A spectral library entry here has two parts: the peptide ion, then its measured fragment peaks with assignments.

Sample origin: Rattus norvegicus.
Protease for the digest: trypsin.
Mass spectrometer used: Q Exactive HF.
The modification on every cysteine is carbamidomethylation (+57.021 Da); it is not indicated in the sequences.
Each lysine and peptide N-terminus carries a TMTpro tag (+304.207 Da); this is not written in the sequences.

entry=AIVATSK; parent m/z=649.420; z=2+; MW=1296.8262
#peak_mz  Abund  assignment
110.071  107
120.081  24
175.119  40
179.170  22
230.170  117
232.177  45
233.180  83
288.203  22
305.214  128  tag ion
323.225  74
348.257  74  a(1)
376.251  308  b(1)
388.288  47
392.246  24
451.320  168  y(1)
461.341  43  a(2)
489.336  270  b(2)
519.309  15
538.352  122  y(2)
550.388  21
560.409  23  a(3)
574.326  14
588.404  240  b(3)
621.389  18  y(3)-H2O
639.401  176  y(3)
659.441  188  b(4)
663.321  21
663.473  16
692.427  19  y(4)-H2O
710.437  244  y(4)
742.481  15  b(5)-H2O
760.489  115  b(5)
764.465  15
809.505  200  y(5)
829.510  23  b(6)-H2O
847.522  38  b(6)
865.532  22
878.473  40
879.548  17
905.500  22
905.523  14
911.545  21
922.591  113  y(6)
993.627  56
1006.690  14
1010.511  13
1045.596  63
1065.660  46
1068.673  41
1076.559  26
1093.671  19
1119.684  66
1122.694  52
1134.749  32
1136.695  721
1137.574  78
1140.708  723
1141.587  139
1166.695  19
1205.786  37
1233.683  20
1297.835  999  p
1333.845  58
1785.116  60
$$$$
ID confidence: 99%